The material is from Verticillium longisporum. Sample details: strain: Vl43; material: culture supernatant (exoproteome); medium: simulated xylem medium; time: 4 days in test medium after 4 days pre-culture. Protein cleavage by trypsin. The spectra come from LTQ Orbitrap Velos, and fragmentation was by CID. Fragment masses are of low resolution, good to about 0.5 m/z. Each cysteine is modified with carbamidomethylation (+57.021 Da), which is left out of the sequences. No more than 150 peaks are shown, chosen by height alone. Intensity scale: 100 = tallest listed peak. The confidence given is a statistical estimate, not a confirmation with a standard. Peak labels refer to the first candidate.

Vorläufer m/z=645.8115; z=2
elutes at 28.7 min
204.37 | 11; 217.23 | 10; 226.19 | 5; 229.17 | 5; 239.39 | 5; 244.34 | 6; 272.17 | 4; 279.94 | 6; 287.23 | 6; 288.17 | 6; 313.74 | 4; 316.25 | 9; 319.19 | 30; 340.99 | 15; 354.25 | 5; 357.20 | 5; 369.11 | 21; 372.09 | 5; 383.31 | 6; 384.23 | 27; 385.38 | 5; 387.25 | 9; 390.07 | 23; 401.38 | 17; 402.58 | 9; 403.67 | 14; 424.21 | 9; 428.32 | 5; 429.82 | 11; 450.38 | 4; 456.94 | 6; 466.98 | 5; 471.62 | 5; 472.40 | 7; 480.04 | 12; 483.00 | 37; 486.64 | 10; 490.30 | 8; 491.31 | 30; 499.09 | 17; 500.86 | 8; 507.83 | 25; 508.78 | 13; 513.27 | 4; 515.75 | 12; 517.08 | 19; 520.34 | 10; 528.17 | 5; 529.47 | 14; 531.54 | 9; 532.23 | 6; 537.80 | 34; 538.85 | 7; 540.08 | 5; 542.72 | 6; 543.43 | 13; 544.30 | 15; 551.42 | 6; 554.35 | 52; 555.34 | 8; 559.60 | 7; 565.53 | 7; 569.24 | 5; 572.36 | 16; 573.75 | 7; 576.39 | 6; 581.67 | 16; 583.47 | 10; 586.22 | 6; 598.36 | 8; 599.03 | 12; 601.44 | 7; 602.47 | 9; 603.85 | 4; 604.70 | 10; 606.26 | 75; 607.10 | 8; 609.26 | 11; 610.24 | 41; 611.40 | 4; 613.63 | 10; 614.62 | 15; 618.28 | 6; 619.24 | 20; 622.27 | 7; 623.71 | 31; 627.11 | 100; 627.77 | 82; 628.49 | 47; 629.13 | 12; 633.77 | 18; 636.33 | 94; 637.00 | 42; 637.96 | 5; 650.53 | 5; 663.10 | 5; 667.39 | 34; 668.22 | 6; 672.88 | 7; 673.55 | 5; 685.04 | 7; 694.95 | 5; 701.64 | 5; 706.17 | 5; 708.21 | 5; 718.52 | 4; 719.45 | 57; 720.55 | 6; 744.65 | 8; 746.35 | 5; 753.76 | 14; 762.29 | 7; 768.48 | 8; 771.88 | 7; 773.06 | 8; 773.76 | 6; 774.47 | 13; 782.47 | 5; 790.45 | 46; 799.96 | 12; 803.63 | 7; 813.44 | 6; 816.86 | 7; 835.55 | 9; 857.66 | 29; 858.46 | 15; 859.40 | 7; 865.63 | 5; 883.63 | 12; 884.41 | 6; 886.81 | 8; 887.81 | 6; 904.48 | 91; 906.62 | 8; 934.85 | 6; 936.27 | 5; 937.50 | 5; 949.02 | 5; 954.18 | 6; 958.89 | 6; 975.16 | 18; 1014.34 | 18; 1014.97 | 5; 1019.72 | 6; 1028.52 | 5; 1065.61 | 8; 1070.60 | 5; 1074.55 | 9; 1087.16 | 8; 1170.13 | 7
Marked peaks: 217.23: b2, 316.25: b3, 319.19: y3, 387.25: b4, 491.31: y5, 537.80: y11++, 572.36: b6, 606.26: y6, 607.10: y6 M+1, 636.33: parent-H2O++, 667.39: b7-H2O, 668.22: b7-H2O M+1, 719.45: y7, 720.55: y7 M+1, 782.47: b8-H2O, 790.45: y8, 904.48: y9, 1070.60: b11-NH3, 1074.55: y11
Peptide matches:
* ESVANALDTADGK [0.99]
Share of listed intensity explained: 27%
Bond coverage: 8 of 12
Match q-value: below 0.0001
Residues the ladder does not order: E1-S2, T9-A10, D11-K13